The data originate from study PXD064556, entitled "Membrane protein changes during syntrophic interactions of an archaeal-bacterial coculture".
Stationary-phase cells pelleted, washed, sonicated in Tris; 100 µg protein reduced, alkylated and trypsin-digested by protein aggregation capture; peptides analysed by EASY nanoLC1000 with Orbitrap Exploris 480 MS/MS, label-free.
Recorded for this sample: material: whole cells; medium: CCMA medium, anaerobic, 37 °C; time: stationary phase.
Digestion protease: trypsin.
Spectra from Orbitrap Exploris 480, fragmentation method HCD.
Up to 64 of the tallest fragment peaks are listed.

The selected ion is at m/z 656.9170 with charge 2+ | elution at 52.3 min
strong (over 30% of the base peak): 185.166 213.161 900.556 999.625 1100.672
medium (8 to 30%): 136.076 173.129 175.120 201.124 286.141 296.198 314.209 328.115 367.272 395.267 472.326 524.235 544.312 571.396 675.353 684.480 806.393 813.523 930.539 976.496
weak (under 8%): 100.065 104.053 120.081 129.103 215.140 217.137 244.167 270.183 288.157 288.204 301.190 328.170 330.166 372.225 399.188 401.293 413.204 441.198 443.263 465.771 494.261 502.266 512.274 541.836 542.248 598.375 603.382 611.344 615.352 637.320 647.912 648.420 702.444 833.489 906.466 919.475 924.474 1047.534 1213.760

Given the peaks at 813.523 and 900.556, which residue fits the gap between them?
The two peaks differ by 87.033; this matches serine (S), residue mass 87.032.

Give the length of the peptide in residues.
12 residues long.

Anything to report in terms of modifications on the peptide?
No.

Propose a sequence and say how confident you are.
VLTVSELVALLR - 99%

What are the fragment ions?
| m/z | ion |
|---|---|
| 173.13 | int. TV-CO |
| 175.12 | y1 |
| 185.17 | a2 |
| 201.12 | int. TV |
| 213.16 | b2 |
| 215.14 | int. LT |
| 288.16 | int. TVS |
| 288.20 | y2 |
| 296.20 | b3-H2O |
| 314.21 | b3 |
| 330.17 | int. SEL |
| 395.27 | b4-H2O |
| 401.29 | y3 |
| 472.33 | y4 |
| 541.84 | y10-H2O++ |
| 571.40 | y5 |
| 598.38 | y11-H2O++ |
| 611.34 | b6-H2O |
| 647.91 | p-H2O++ |
| 684.48 | y6 |
| 813.52 | y7 |
| 900.56 | y8 |
| 999.63 | y9 |
| 1100.67 | y10 |
| 1213.76 | y11 |
Probable co-eluting peptide: GSPFSGILYAGLMMTAAGPK (3+), giving y2 244.17, y3 301.19, y4 372.23, y5 443.26, y6 544.31, y7 675.35, y8 806.39, y9 919.48, y10 976.50, y11 1047.53